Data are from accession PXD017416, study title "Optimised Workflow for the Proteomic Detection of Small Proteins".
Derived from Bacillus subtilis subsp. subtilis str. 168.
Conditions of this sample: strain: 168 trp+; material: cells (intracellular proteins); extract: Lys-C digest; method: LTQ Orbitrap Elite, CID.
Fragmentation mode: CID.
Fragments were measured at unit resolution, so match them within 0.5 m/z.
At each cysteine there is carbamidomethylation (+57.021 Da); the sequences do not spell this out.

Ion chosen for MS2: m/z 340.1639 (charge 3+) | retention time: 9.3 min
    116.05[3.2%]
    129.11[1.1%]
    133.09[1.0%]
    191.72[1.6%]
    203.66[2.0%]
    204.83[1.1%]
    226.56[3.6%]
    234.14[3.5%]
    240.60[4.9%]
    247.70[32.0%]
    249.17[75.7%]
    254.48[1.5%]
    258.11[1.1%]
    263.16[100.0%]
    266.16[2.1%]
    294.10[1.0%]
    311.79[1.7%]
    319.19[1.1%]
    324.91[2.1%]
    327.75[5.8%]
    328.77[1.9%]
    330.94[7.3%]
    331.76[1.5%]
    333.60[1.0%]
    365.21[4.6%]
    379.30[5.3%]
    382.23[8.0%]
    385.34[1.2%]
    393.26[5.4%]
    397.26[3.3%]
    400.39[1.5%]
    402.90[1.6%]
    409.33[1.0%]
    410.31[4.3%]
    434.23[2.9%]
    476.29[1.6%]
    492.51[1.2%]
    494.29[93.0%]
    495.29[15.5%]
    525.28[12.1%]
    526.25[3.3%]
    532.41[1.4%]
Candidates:
  AHGVCPYSK (0.99)
Molecular formula: C44H67N13O13S
Theoretical neutral mass: 1017.4702 Da
Backbone bonds with an ion: 5 of 8
Source protein: Organic hydroperoxide resistance protein OhrA (ohrA, O34762)
Protein's organism: Bacillus subtilis
Precursor neutral mass: 1017.470 Da
Identified fragments: 234.14 -> y2, 397.26 -> y3, 494.29 -> y4, 247.70 -> y4++, 327.75 -> y5++, 266.16 -> b3, 365.21 -> b4, 525.28 -> b5, 263.16 -> b5++, 393.26 -> b7++, 379.30 -> y3-H2O, 495.29 -> y4 isotope, 526.25 -> b5 isotope